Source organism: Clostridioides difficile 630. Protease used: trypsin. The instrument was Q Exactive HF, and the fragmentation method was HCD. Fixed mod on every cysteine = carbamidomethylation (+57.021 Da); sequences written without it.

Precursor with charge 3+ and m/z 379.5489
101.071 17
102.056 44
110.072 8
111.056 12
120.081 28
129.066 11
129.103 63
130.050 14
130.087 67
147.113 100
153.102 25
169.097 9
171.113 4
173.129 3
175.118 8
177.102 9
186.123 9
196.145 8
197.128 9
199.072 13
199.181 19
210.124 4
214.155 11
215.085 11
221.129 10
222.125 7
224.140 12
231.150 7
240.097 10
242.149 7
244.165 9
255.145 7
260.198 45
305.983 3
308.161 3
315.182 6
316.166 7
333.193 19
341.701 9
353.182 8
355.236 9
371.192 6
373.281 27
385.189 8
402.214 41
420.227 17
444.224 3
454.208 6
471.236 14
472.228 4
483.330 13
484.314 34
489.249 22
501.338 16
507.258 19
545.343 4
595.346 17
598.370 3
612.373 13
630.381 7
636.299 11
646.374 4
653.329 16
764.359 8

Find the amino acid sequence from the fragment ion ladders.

With m/z 379.5489 and charge 3+, the precursor has a neutral mass of 1135.625 Da.

Here is the y series, read from the C-terminus and starting from water plus a proton (19.018):
y1 147.113: +128.095 = K
y2 260.198: +113.085 = L/I
y3 373.281: +113.083 = L/I
y4 501.338: +128.057 = Q
y5 630.381: +129.043 = E
Whole peptide (MH+) minus the last y ion: 506.25 = an unresolved gap

Take a proton (1.007) as the start and read the b series from the N-terminus:
b2 186.123: +185.116 = a gap that may be G + K (this step gives no order)
b3 333.193: +147.070 = F
b4 420.227: +87.034 = S
b5 507.258: +87.031 = S
b6 636.299: +129.041 = E
b7 764.359: +128.060 = Q
From: last b ion; to: whole peptide (MH+ - H2O); difference: 354.26 = an unresolved gap

From these steps alone: [185.116 Da]FSSEQLLK. Mass does not tell L from I, so L stands for either.

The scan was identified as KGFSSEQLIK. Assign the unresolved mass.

KG weighs 185.116, for the gap of 185.116.
Calculated mass 1135.624 Da; observed 1135.625 Da.

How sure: near certain
Fragment assignments:
m/z 101.071: imm(Q)
m/z 102.056: imm(E)
m/z 120.081: imm(F)
m/z 129.103: y1-H2O
m/z 130.087: y1-NH3
m/z 147.113: y1
m/z 169.097: b2-NH3
m/z 186.123: b2
m/z 214.155: internal QL-CO
m/z 242.149: internal QL
m/z 260.198: y2
m/z 315.182: b3-H2O
m/z 316.166: b3-NH3
m/z 333.193: b3
m/z 353.182: internal EQL-H2O
m/z 355.236: internal QLI
m/z 371.192: internal EQL
m/z 373.281: y3
m/z 402.214: b4-H2O
m/z 420.227: b4
m/z 483.330: y4-H2O
m/z 484.314: y4-NH3
m/z 489.249: b5-H2O
m/z 501.338: y4
m/z 507.258: b5
m/z 612.373: y5-H2O
m/z 630.381: y5
m/z 636.299: b6
m/z 764.359: b7